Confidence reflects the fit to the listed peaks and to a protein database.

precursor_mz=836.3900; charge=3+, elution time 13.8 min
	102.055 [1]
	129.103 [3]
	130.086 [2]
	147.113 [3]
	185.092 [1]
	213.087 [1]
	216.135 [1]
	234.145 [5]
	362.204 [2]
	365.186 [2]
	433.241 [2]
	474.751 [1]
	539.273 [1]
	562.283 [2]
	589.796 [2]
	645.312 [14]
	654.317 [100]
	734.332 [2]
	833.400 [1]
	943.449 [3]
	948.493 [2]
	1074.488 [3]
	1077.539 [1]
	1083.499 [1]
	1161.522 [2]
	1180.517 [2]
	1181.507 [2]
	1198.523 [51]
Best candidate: RHQGVMVGMGQKDSYVGDEAQSK 90%
PTMs: none; Chemical formula: C103H167N33O36S2; Monoisotopic mass: 2506.1693 Da; Error: -8.4 ppm; Bond coverage: 9 of 22; Neutral mass: 2506.148 Da
Annotated peaks: 102.055 (immonium E); 129.103 (y1-H2O); 130.086 (y1-NH3); 147.113 (y1); 216.135 (y2-H2O); 234.145 (y2); 362.204 (y3); 433.241 (y4); 562.283 (y5); 734.332 (y7); 833.400 (y8); 1083.499 (y10); 1180.517 (y11-H2O); 1181.507 (y11-NH3); 1198.523 (y11)

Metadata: Biological source: Homo sapiens. Sample conditions: material: blood plasma; clinical group: obesity; extract: undepleted plasma digest. Spectra were acquired by HCD fragmentation.